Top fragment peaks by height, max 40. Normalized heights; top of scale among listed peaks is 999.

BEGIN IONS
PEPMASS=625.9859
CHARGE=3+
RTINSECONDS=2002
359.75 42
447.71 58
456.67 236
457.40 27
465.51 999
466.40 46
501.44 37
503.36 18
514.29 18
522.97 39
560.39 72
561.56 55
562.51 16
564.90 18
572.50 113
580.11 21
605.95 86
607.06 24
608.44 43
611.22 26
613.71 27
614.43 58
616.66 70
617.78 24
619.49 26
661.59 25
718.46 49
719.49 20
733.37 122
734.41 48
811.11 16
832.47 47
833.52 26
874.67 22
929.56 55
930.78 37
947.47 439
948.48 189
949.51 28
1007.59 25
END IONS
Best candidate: FQNVTELNGRIDEANR, probability 0.70
Fragment assignments:
  522.97 y9^2
  832.47 b7
  456.67 y8-H2O^2
  833.52 b7 iso1

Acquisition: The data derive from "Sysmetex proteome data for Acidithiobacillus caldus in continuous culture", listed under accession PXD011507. This one is from Acidithiobacillus caldus. Reference proteome of the acidophilic sulfur-oxidising bacterium Acidithiobacillus caldus grown axenically in continuous culture, part of a biomining project studying planktonic and biofilm cells of single and mixed acidophile cultures on chalcopyrite. Experimental condition: strain: DSM 8584; genome: GCF_000175575.2; setting: axenic continuous culture, 38 °C; medium: Mackintosh basal salt medium with 5 mM potassium tetrathionate, pH 2.0. The proteins underwent trypsin digestion. Fragmentation: CID; instrument: LTQ Orbitrap Elite. Low-resolution MS/MS; allow 0.5 m/z on fragment masses.